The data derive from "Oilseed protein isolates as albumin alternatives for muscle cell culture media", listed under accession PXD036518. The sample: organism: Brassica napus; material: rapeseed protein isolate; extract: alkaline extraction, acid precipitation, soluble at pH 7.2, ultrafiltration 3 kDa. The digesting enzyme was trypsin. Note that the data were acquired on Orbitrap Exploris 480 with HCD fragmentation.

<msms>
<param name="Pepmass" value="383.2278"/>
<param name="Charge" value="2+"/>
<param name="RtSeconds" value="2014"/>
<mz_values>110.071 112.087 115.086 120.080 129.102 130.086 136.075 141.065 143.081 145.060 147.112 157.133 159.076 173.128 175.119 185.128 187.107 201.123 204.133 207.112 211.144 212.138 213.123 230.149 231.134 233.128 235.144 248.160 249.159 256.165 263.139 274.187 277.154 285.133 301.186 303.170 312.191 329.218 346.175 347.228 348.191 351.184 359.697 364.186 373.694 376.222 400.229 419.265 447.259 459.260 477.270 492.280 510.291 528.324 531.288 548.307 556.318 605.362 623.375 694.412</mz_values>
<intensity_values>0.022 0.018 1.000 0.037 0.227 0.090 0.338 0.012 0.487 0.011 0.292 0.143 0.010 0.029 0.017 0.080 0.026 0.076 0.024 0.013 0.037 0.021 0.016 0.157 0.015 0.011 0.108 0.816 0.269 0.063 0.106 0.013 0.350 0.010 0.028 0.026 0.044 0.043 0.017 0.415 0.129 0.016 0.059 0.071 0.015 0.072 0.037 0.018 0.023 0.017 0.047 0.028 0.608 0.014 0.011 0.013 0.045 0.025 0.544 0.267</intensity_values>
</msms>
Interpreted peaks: {"y1": 147.11, "y2": 248.16, "y3": 347.23, "y4": 510.29, "y5": 623.38, "y5(2+)": 312.19, "y6": 694.41, "b2": 143.08, "b3": 256.17, "y1-18": 129.10, "y1-17": 130.09, "y2-18": 230.15, "y2-17": 231.13, "y3-18": 329.22, "y4-18": 492.28, "y5-18": 605.36, "a2": 115.09, "AL-28 internal": 157.13, "VT-28 internal": 173.13, "AL internal": 185.13, "VT internal": 201.12, "YV-28 internal": 235.14, "LY-28 internal": 249.16, "YV internal": 263.14, "LY internal": 277.15, "YVT-18 internal": 346.18, "ALY internal": 348.19, "YVT internal": 364.19, "LYV internal": 376.22, "ALYV internal": 447.26, "LYVT internal": 477.27, "imm Y": 136.08}
Peptide call: AALYVTK (prob. 99%)
Modified residues: none
Elemental formula: C36H60N8O10
Precursor error: -2.9 ppm
Explained intensity: 92%
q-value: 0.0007
Precursor neutral mass: 764.441 Da
Specificity: one end was not made by the enzyme
Residues whose order the peaks leave open: none